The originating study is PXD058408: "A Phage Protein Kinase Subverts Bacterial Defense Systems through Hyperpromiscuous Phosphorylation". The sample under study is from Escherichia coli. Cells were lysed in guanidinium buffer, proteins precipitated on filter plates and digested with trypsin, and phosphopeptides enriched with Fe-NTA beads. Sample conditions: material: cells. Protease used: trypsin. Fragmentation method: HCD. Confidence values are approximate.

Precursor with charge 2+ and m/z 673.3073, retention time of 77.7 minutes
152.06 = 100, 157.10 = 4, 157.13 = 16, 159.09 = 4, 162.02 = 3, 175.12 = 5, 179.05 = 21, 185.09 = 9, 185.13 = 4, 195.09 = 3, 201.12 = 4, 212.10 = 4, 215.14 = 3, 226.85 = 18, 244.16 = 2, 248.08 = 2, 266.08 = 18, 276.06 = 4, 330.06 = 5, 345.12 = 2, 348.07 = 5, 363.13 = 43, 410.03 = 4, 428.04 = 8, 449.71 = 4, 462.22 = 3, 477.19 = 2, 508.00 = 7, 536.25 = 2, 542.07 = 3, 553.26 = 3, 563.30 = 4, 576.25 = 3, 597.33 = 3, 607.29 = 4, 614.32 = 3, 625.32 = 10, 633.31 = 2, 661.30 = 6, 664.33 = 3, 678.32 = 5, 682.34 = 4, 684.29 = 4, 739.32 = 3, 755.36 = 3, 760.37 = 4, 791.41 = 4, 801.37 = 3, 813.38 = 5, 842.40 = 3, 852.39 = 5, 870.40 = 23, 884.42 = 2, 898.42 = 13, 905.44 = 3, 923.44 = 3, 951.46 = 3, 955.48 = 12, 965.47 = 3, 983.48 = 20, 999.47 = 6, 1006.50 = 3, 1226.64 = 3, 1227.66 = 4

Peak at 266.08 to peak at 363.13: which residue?
They sit 97.05 apart, and that matches proline (P) (residue mass 97.05).

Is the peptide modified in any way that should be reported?
Yes: carbamidomethylation on C13.

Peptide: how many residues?
13 amino acid residues.

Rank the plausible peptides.
ISVMGHGMGIPSC(cam) 99%

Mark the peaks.
- y1+, 179.05
- y2+, 266.08
- y3+, 363.13
- b2+, 201.12
- b6+, 625.32
- b7+, 682.34
- b8+, 813.38
- b9+, 870.40
- b10+, 983.48
- y3-H2O+, 345.12
- b7-H2O+, 664.33
- b9-H2O+, 852.39
- b10-H2O+, 965.47
- a9+, 842.40
- a10+, 955.48

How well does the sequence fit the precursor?
The expected m/z is 673.3067, making the error +0.9 ppm.